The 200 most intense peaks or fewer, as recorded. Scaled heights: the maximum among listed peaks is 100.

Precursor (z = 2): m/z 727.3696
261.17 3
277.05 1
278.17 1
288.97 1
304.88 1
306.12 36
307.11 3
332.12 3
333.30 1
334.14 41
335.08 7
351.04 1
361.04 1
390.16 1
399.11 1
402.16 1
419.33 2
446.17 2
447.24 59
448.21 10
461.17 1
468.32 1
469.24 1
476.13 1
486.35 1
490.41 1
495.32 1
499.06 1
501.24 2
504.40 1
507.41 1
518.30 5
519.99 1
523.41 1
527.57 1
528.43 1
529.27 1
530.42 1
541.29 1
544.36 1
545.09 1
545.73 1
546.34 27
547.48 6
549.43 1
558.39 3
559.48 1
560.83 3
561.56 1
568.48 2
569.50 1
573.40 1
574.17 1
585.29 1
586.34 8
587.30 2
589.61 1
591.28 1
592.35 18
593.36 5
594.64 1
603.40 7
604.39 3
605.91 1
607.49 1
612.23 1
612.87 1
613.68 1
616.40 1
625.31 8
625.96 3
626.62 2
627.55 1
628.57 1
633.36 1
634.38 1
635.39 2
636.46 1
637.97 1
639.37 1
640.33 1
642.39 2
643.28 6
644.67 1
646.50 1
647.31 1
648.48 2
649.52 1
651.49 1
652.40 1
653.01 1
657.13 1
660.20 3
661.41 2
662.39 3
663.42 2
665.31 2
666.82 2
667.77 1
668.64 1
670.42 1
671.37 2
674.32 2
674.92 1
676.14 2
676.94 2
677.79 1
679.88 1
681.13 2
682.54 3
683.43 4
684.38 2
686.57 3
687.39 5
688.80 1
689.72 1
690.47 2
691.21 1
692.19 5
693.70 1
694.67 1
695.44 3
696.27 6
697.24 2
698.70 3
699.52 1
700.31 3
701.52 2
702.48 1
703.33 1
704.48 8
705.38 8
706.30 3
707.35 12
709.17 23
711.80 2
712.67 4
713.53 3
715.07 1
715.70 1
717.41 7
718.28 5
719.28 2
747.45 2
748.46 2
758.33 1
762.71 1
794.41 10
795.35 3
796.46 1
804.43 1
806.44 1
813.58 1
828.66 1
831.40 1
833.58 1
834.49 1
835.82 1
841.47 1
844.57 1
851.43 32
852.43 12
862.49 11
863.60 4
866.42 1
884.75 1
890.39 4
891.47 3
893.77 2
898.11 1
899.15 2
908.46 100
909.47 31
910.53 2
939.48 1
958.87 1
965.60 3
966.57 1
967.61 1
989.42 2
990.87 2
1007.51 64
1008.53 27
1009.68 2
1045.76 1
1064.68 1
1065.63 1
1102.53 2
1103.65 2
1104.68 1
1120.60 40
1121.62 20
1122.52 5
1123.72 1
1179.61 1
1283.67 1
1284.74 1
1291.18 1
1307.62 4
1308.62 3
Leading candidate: (+57.02)-LYIVGGSDPYGQK (more likely than not)
Neutral mass: 1452.725 Da
Peak assignments: 306.12 a2, 332.12 y3, 334.14 b2, 419.33 a3, 447.24 b3, 448.21 b3 M+1, 518.30 a4, 546.34 b4, 547.48 b4 M+1, 560.83 y11²⁺, 592.35 y5, 593.36 y5 M+1, 603.40 b5, 604.39 b5 M+1, 707.35 y6, 747.45 b7, 794.41 y7, 795.35 y7 M+1, 851.43 y8, 852.43 y8 M+1, 862.49 b8, 863.60 b8 M+1, 890.39 y9-H2O, 908.46 y9, 909.47 y9 M+1, 1007.51 y10, 1008.53 y10 M+1, 1102.53 y11-H2O, 1103.65 y11-NH3, 1104.68 y11-NH3 M+1, 1120.60 y11, 1121.62 y11 M+1, 1307.62 b12, 1308.62 b12 M+1

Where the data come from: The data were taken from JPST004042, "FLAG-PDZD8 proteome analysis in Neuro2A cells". The sample material stems from Mus musculus. FLAG immunoprecipitation from whole cell extracts, SDS-PAGE with silver staining, in-gel digestion implied, shotgun LC-MS/MS on an LTQ Orbitrap. The sample: strain: Neuro2A; material: cells; extract: anti-FLAG immunoprecipitate, SDS-PAGE separated. The peptides result from digestion with trypsin. The measurements were made on LTQ Orbitrap. Low-resolution MS/MS; allow 0.5 m/z on fragment masses.